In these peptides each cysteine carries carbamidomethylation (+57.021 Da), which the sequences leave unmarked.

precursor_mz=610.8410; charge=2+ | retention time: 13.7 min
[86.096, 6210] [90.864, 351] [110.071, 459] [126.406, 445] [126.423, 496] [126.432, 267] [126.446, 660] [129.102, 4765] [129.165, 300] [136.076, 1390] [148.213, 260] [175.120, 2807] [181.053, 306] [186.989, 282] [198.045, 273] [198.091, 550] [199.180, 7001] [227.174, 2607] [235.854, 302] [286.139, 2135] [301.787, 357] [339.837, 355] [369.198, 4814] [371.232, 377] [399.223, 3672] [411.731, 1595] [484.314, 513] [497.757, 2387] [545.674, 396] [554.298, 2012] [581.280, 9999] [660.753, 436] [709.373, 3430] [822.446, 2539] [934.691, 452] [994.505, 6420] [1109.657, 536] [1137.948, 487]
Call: LIGDIKPDGHR - 99%
Chemical formula: C53H89N17O16
Monoisotopic mass: 1219.6673 Da
Mass error: +0.1 ppm
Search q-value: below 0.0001
Protein's organism: Sordaria macrospora
Order taken from the database: G3-D4, P7-D8, G9-H10
Fragment matches: y5+ = 581.28 | a2+ = 199.18 | y9+ = 994.51 | imm L/I = 86.10 | y3+ = 369.20 | b4+ = 399.22 | y6+ = 709.37 | y1+ = 175.12 | b2+ = 227.17 | y7+ = 822.45 | y9++ = 497.76 | IGD internal = 286.14 | y10++ = 554.30 | y7++ = 411.73 | imm H = 110.07

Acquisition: The sample was prepared from Sordaria macrospora. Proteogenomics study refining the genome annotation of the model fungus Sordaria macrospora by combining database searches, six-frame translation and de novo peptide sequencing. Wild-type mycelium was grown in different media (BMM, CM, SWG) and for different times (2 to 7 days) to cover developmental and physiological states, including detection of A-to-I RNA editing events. Conditions of this sample: strain: R19027 (wild type); genotype: wild type; genome: PRJNA391581; material: mycelium; time: 7 days; medium: BMM liquid medium; method: trypsin digestion, pH 8. The peptides result from digestion with trypsin.